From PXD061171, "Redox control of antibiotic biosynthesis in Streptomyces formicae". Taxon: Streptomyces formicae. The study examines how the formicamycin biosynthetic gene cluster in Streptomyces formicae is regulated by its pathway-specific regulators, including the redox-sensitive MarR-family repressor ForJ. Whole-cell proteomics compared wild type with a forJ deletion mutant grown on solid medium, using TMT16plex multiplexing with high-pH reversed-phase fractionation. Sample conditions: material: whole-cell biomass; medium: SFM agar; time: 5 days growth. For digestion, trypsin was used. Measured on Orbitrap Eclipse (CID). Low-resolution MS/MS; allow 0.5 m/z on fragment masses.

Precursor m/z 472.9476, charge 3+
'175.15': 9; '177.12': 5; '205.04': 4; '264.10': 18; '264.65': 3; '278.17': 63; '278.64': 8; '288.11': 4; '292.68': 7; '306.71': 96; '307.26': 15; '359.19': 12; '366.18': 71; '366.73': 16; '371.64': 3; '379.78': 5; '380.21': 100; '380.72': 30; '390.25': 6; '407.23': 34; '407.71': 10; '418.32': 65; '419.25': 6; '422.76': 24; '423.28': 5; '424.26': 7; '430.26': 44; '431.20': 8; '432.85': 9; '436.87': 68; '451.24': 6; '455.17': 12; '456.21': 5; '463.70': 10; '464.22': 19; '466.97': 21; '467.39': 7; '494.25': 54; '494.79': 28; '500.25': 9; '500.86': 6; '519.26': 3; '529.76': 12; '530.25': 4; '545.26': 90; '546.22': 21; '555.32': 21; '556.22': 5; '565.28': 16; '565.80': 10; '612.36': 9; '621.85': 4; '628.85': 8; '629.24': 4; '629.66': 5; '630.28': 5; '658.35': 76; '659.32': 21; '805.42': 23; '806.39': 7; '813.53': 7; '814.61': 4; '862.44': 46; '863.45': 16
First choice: [+304.2071]-LHGFLDAAIR, very strong
Molecular formula: C59[13C]7H106N16[15N]2O16
Precursor error: -0.0 ppm
Explained intensity: 72%
Bond coverage: 9 of 9
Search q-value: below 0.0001
Source protein: Uncharacterized protein (KY5_2769c, A0A291Q8H1)
Precursor neutral mass: 1415.821 Da
Order not shown by the fragments: none
Assignments: 380.21 is b4(2+), 306.71 is b3(2+), 545.26 is y5, 658.35 is y6, 436.87 is b5(2+), 418.32 is b1, 278.17 is b2(2+), 494.25 is b6(2+), 862.44 is y8, 430.26 is y4, 422.76 is y8-H2O(2+), 805.42 is y7, 546.22 is y5 isotope, 555.32 is b2, 659.32 is y6 isotope, 466.97 is p-H2O(3+), 264.10 is y5-H2O(2+), 863.45 is y8 isotope, 565.28 is b8(2+), 359.19 is y3, 529.76 is b7(2+), 612.36 is b3, 175.15 is y1, 500.25 is y9(2+), 431.20 is y4 isotope, 806.39 is y7 isotope, 419.25 is b1 isotope, 390.25 is a1, 556.22 is b2 isotope, 621.85 is b9(2+), 288.11 is y2